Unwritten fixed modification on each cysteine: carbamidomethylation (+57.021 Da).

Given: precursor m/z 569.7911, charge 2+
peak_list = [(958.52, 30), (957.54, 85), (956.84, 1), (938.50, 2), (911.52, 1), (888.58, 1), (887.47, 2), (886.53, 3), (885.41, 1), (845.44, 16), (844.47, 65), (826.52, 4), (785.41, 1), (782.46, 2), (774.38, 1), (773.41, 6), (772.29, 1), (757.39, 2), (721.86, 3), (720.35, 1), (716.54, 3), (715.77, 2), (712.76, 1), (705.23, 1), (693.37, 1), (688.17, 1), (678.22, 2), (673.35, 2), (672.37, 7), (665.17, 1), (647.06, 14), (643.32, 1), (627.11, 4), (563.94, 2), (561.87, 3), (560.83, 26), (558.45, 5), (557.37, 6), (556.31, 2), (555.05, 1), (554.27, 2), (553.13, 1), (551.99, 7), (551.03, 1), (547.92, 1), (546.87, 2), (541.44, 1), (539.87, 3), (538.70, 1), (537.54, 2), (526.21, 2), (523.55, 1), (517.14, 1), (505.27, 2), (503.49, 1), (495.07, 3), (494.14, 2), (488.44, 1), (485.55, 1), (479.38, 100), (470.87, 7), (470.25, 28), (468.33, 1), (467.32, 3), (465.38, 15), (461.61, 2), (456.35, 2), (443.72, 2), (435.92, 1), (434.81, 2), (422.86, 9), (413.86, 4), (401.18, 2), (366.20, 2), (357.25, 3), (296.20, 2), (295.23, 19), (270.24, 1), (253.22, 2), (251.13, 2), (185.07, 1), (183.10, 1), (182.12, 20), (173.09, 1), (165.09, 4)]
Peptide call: SLRAEDTALY (0.99)
Mods: none
Elemental formula: C49H79N13O18
Monoisotopic mass: 1137.5666 Da
Share of listed intensity explained: 70%
Backbone bonds with an ion: 7 of 9
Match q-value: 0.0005
Cleavage: one end was not made by the enzyme
Order not fixed by the main ion series: S1-L2, A4-E5
Peak identities: 182.12 [y_1 +Y], 295.23 [y_2 +L], 366.20 [y_3 +A], 467.32 [y_4 +T], 782.46 [y_7 +AED], 938.50 [y_8 +R], 357.25 [b_3 +SLR], 557.37 [b_5 +AE], 672.37 [b_6 +D], 773.41 [b_7 +T], 844.47 [b_8 +A], 422.86 [b_8^2+], 957.54 [b_9 +L], 479.38 [b_9^2+], 165.09 [y_1-NH3], 826.52 [b_8-H2O], 560.83 [parent-H2O^2+], 673.35 [b_6 isotope], 774.38 [b_7 isotope], 845.44 [b_8 isotope], 958.52 [b_9 isotope]

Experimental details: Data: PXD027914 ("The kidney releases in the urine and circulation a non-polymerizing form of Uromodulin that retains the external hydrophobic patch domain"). The sample under study is from Homo sapiens. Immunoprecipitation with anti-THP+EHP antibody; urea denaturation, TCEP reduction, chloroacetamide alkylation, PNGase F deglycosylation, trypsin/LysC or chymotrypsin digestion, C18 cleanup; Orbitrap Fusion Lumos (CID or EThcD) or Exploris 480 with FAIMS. Conditions of this sample: method: Orbitrap Fusion Lumos, chymotrypsin digest, CID. The peptides result from digestion with chymotrypsin. The fragmentation method was CID. Fragment m/z values are accurate only to about 0.5.